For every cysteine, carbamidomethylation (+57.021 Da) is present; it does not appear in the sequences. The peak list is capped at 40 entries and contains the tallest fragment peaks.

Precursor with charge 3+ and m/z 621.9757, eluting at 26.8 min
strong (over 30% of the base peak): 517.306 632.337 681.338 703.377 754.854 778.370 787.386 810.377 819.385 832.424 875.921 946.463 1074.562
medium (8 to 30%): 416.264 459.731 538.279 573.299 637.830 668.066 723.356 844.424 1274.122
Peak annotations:
m/z 416.264: y3
m/z 517.306: y4
m/z 632.337: y5
m/z 703.377: y6
m/z 832.424: y7
m/z 946.463: y8
m/z 1074.562: y9
m/z 573.299: y10^2
m/z 637.830: y11^2
m/z 681.338: y12^2
m/z 754.854: y13^2
m/z 819.385: y14^2
m/z 875.921: y15^2
m/z 459.731: b8^2
m/z 810.377: y14-H2O^2
Proposed sequence: LLEM[Oxidation]SEAKNEADTLQR (99%)
PTMs: oxidation on M4; Formula: C76H130N22O30S; Mass error: +0.5 ppm; Backbone bonds with an ion: 13 of 15; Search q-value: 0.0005; Measured neutral mass: 1862.905 Da

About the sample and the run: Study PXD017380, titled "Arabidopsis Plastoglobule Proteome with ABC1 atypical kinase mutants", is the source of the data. Sample from Arabidopsis thaliana. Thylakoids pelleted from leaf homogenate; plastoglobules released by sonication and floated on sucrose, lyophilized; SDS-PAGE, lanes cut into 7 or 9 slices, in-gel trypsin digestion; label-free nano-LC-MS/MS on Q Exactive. Sample details: strain: Col-0; time: 2.5 weeks growth; medium: soil, 16 hour photoperiod. The protease here was trypsin. Note that the instrument was Q Exactive.